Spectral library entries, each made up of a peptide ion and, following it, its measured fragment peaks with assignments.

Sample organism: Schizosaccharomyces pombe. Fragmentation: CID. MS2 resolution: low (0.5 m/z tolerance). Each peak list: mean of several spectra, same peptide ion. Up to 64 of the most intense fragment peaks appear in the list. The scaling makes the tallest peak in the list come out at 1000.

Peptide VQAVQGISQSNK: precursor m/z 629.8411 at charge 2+
612.50 1000; 620.60 788 [parent-H2O++]; 1031.60 753 [y10+]; 563.30 687 [y5+]; 611.30 617; 733.40 607 [y7+]; 861.40 552 [y8+]; 621.10 542;
960.50 266 [y9+]; 299.30 214 [b3+]; 696.40 213 [b7+]; 402.30 195; 1032.50 195 [y10+ isotope]; 844.50 184; 862.40 169 [y8+ isotope]; 398.20 153 [b4+];
613.40 151; 384.20 150; 227.90 148; 526.20 133 [b5+]; 597.50 130; 476.50 129; 617.20 128; 568.50 126;
734.30 126 [y7+ isotope]; 577.40 120; 602.50 115; 211.30 114; 594.90 112; 569.50 107; 583.40 106 [b6+]; 564.30 106 [y5+ isotope];
584.40 104; 508.70 102; 515.30 100; 546.30 98; 961.60 97 [y9+ isotope]; 593.70 96; 608.30 94; 389.70 93;
676.60 87; 697.50 86 [b7+ isotope]; 348.30 86 [y3+]; 1014.60 83; 413.20 83; 484.20 77; 1042.50 77; 572.60 77;
845.50 76; 911.50 75 [b9+]; 528.20 73; 718.00 70; 998.70 68 [b10+]; 599.20 67; 601.70 66; 598.30 64;
469.30 63; 837.10 62; 370.40 59; 565.20 59; 552.20 58; 356.30 58; 523.30 57; 463.30 56
Reliability: 99%

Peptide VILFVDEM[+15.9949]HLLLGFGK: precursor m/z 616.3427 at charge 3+
818.20 1000 [y14++]; 817.60 439; 761.60 392 [y13++]; 688.00 205 [y12++]; 545.80 79 [y14+++]; 638.20 62 [y11++]; 720.50 35 [b12++]; 874.90 32 [y15++];
213.30 30 [b2+]; 664.30 28 [b11++]; 729.70 23; 785.90 22; 559.00 22; 185.10 20 [a2+]; 473.10 19; 745.50 19;
580.40 18; 784.90 18; 724.80 18; 732.30 18; 770.90 16; 326.20 15; 544.30 14; 408.80 14;
762.50 14; 819.40 14; 555.10 13; 694.30 13; 748.70 13; 747.50 12; 752.90 12; 466.40 12;
656.20 12; 638.90 11; 650.30 11; 879.60 11; 686.40 10; 808.40 10; 527.80 10
Reliability: 99%

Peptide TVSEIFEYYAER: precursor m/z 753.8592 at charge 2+
977.40 1000 [y7+]; 744.90 620 [parent-H2O++]; 1306.50 479 [y10+]; 701.30 461 [y5+]; 538.30 348 [y4+]; 830.40 346 [y6+]; 736.10 246; 1090.50 206 [y8+];
718.10 202; 831.40 190 [y6+ isotope]; 978.50 185 [y7+ isotope]; 512.30 178 [b5-H2O+]; 727.20 166; 718.80 165; 734.70 164; 375.20 161 [y3+];
951.40 145 [b8-H2O+]; 653.80 144 [y10++]; 659.40 138 [b6-H2O+]; 741.60 134; 726.40 132; 732.60 131; 1307.60 129 [y10+ isotope]; 969.30 128 [b8+];
745.60 126; 1114.40 124 [b9-H2O+]; 788.40 124 [b7-H2O+]; 944.50 122; 530.30 110 [b5+]; 738.50 95; 731.30 94; 713.30 93;
1091.60 93 [y8+ isotope]; 304.20 90 [y2+]; 1185.40 90; 604.40 90; 717.30 87; 1132.40 85 [b9+]; 722.70 83; 677.40 80 [b6+];
737.10 76; 1203.40 73 [b10+]; 806.40 72 [b7+]; 742.70 71; 399.20 71 [b4-H2O+]; 728.10 68; 1219.60 67 [y9+]; 702.30 66 [y5+ isotope];
730.70 66; 933.40 65; 528.20 65; 494.30 65; 641.40 65; 740.60 64; 711.80 61; 886.50 60;
644.80 59 [y10-H2O++]; 1000.40 59; 694.90 57; 770.40 57; 707.10 54; 1332.50 50 [b11+]; 679.60 49; 417.30 48 [b4+]
Reliability: 99%

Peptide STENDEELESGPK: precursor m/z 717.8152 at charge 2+
699.40 1000; 700.40 579; 708.60 476 [parent-H2O++]; 630.40 368 [y6+]; 1117.40 312 [y10+]; 759.40 307 [y7+]; 888.40 303 [y8+]; 517.30 274 [y5+];
388.30 232 [y4+]; 1003.40 211 [y9+]; 623.80 164 [y11++]; 701.30 150; 601.90 138; 665.00 113; 659.00 101; 1246.50 98 [y11+];
691.30 96; 682.60 95; 547.10 92 [b5+]; 585.40 86; 530.00 85 [b5-NH3+]; 301.30 75 [y3+]; 1006.30 73; 690.80 73;
1118.50 72 [y10+ isotope]; 788.10 71 [b7-NH3+]; 1030.40 71 [b9-NH3+]; 760.30 70 [y7+ isotope]; 674.30 69 [y12++]; 882.20 69; 709.40 69; 553.30 68;
687.50 67; 536.10 64; 615.00 61; 889.40 60 [y8+ isotope]; 656.20 59; 555.50 56; 631.50 56 [y6+ isotope]; 636.30 56;
1229.70 56; 918.30 55 [b8+]; 673.40 54; 389.20 53 [y4+ isotope]; 603.40 52; 1134.50 52 [b10+]; 1247.50 50 [y11+ isotope]; 676.40 49 [b6+];
470.10 48; 518.20 48 [y5+ isotope]; 901.40 47 [b8-NH3+]; 604.50 47; 507.30 46; 695.60 46; 514.20 46; 359.00 45;
660.30 44; 678.10 44; 677.30 43; 641.20 42; 668.30 42; 684.50 42; 1012.50 41; 1047.30 41 [b9+]
Reliability: 99%

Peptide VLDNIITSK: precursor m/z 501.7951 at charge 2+
790.30 1000 [y7+]; 492.60 422 [parent-H2O++]; 335.20 177 [y3+]; 448.30 147 [y4+]; 185.20 132 [a2+]; 791.50 131; 483.50 110; 213.20 109 [b2+];
493.30 95; 484.40 90; 675.40 86 [y6+]; 668.30 75 [b6+]; 587.30 71; 470.20 70; 538.20 66 [b5-NH3+]; 555.30 66 [b5+];
588.30 62; 328.20 60 [b3+]; 651.20 59; 701.30 47; 472.30 45; 903.50 44 [y8+]; 452.50 40; 475.00 40;
561.40 36 [y5+]; 466.30 29; 445.40 27; 442.20 26 [b4+]; 455.70 26; 486.30 25; 489.70 25; 234.20 25 [y2+];
772.40 25 [y7-H2O+]; 752.30 25; 773.50 24; 481.10 24; 545.50 22; 589.40 20; 457.40 19; 473.50 19;
669.50 19; 510.30 18; 643.50 18; 485.30 17; 386.20 17; 488.90 17; 449.20 16 [y4+ isotope]; 478.20 15;
646.30 15; 440.20 15; 580.40 15; 601.10 14; 734.40 14; 527.40 14; 147.20 12; 676.40 12 [y6+ isotope];
634.40 12; 626.30 12; 389.00 12; 539.50 12; 760.30 11; 439.00 11; 556.40 11 [b5+ isotope]; 397.30 11
Reliability: 99%

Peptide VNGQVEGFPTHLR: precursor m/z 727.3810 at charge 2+
623.40 1000 [y5+]; 718.70 673 [parent-H2O++]; 827.40 599 [y7+]; 956.50 557 [y8+]; 1055.50 268 [y9+]; 621.10 230 [y11++]; 709.80 215; 624.40 196 [y5+ isotope];
957.50 191 [y8+ isotope]; 828.50 162 [y7+ isotope]; 719.50 125; 770.50 120 [y6+]; 814.40 120 [b8-NH3+]; 710.60 106; 1056.50 104 [y9+ isotope]; 717.70 93;
813.40 93 [b8-H2O+]; 691.90 92; 683.40 86; 583.60 85; 677.90 79 [y12++]; 592.40 79 [y10++]; 700.30 74; 715.40 73;
1279.60 72 [b12+]; 1166.50 67 [b11+]; 797.30 67; 382.30 63 [b4-NH3+]; 708.60 58; 831.40 58 [b8+]; 660.50 55; 796.30 52;
610.40 51; 288.30 50 [y2+]; 425.30 49 [y3+]; 481.30 48 [b5-NH3+]; 701.60 47; 696.60 46; 1240.50 45; 526.30 44 [y4+];
771.50 44 [y6+ isotope]; 399.30 43 [b4+]; 1280.60 41 [b12+ isotope]; 674.80 40; 692.40 39; 714.60 38; 609.30 38 [b6-H2O+]; 695.80 38;
705.70 36; 632.40 36; 669.70 35; 938.50 34 [y8-H2O+]; 678.50 34; 815.40 34 [b8-NH3+ isotope]; 690.60 34; 684.40 33;
697.40 33; 528.30 33 [y9++]; 627.40 33 [b6+]; 611.60 33; 1167.60 33 [b11+ isotope]; 381.20 33 [b4-H2O+]; 337.20 32; 605.40 31 [y5-H2O+]
Reliability: 99%